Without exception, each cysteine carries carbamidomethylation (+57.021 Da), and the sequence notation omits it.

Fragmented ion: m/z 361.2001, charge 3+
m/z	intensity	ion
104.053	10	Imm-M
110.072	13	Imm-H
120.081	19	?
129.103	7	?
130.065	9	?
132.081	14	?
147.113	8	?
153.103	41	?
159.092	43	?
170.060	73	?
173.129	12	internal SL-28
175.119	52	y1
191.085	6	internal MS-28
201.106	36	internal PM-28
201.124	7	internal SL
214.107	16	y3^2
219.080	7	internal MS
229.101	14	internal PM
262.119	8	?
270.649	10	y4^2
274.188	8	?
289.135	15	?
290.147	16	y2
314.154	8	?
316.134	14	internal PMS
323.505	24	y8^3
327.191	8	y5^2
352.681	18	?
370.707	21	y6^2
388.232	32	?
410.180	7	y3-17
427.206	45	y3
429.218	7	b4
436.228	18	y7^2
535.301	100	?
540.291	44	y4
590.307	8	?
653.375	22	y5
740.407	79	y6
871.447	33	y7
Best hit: LPMSLLHDR (99%)
PTMs: none | Precursor mass error: +3.2 ppm | Matched intensity: 56% | Bonds covered: 8 of 8 | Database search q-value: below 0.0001 | Organism: Cricetulus griseus | Precursor neutral mass: 1080.578 Da | Residues whose order the peaks leave open: none

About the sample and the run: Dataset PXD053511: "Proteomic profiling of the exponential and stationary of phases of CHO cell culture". Sample origin: Cricetulus griseus. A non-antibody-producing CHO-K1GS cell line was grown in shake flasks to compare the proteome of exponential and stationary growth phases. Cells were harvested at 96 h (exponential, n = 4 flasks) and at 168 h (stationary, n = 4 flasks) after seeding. Recorded for this sample: strain: CHO-K1GS (non-antibody producing); material: cell pellet; medium: CD FortiCHO with 4 mM L-glutamine; treatment: cycloheximide before harvest; dose: 100 µg/ml for 5 min; time: 96 h (exponential phase). Proteolysis: trypsin. Measured on Orbitrap Eclipse (HCD).